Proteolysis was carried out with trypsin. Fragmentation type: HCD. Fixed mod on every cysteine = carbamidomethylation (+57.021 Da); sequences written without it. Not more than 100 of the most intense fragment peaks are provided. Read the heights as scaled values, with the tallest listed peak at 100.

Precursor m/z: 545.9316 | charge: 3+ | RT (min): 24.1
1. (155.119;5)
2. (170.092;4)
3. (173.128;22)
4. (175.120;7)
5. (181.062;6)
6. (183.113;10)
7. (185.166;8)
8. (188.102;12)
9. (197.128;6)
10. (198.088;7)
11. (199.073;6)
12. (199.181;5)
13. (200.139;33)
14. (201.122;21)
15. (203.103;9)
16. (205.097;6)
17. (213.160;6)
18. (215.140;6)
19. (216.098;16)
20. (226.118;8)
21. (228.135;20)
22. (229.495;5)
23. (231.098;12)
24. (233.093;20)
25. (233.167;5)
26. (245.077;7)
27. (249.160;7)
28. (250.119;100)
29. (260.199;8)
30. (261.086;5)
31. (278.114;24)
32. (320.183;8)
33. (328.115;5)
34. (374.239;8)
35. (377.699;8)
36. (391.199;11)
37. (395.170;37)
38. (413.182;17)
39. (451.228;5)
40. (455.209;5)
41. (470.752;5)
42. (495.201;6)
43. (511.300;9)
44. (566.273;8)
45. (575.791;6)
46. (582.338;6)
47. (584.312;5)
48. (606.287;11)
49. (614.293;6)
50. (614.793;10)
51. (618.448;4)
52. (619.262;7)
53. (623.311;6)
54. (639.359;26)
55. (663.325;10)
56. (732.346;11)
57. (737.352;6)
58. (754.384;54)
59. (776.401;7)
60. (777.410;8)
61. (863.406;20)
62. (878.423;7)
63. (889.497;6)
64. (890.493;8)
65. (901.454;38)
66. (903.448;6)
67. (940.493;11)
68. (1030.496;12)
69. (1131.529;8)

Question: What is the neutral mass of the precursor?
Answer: 1634.773 Da; that is (m/z − 1.00728) times 3.

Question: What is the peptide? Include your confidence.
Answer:
#1 NYINTEFN[Deamidated]GAHNLK (prob. 99%)

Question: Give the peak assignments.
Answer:
ion	m/z
int(NT-CO)	188.102
int(NT-H2O)	198.088
int(IN-CO)	200.139
int(TE-CO)	203.103
int(NT)	216.098
int(IN)	228.135
int(TE)	231.098
a2	250.119
y2	260.199
b2-NH3	261.086
b2	278.114
y6 2+	320.183
y3	374.239
y7 2+	377.699
b3	391.199
y8 2+	451.228
y4	511.300
y10 2+	566.273
y5	582.338
b5	606.287
y11-H2O 2+	614.293
y11-NH3 2+	614.793
y6	639.359
y7-NH3	737.352
y7	754.384
y8	901.454
y9	1030.496
y10	1131.529